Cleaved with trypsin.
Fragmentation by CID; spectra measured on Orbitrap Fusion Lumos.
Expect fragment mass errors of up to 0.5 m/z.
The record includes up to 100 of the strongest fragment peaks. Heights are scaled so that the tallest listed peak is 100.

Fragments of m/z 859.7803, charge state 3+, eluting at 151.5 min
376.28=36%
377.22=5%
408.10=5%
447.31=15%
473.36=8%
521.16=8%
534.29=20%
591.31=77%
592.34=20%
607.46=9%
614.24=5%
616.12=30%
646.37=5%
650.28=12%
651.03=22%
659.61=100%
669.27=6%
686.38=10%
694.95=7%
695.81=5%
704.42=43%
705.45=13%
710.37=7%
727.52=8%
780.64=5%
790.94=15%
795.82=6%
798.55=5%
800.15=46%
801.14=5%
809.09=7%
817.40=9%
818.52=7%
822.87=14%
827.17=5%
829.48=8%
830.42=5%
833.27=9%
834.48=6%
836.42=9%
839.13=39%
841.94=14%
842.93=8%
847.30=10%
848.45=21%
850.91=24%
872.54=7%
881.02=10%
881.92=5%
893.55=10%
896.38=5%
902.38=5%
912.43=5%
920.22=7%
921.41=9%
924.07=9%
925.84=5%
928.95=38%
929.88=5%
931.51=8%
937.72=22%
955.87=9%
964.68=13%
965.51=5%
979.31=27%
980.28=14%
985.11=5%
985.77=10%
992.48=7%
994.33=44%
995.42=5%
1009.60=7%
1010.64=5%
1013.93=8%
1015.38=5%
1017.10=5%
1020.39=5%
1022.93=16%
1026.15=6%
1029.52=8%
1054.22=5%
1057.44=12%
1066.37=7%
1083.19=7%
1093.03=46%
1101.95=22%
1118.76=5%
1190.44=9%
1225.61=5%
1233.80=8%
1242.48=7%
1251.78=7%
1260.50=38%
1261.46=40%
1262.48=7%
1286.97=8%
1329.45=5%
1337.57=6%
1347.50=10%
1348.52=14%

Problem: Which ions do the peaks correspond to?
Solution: 376.28 is y1, 377.22 is y1 isotope, 408.10 is b3, 447.31 is y2, 521.16 is b4, 534.29 is y3, 591.31 is y4, 592.34 is y4 isotope, 616.12 is y10^2+, 650.28 is b5, 659.61 is y11^2+, 694.95 is y12^2+, 704.42 is y5, 705.45 is y5 isotope, 790.94 is y14-H2O^2+, 800.15 is y14^2+, 817.40 is y6, 847.30 is b7-H2O, 881.02 is b16^2+, 921.41 is y16^2+, 937.72 is b17^2+, 964.68 is y17^2+, 979.31 is b8, 980.28 is b8 isotope, 994.33 is b18^2+, 1022.93 is b19^2+, 1029.52 is y18^2+, 1101.95 is b21^2+, 1242.48 is b11-H2O, 1260.50 is b11, 1347.50 is b12

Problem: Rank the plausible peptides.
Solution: DYEIESQNPLASPTNTLLGSAK[TMT6plex], 99%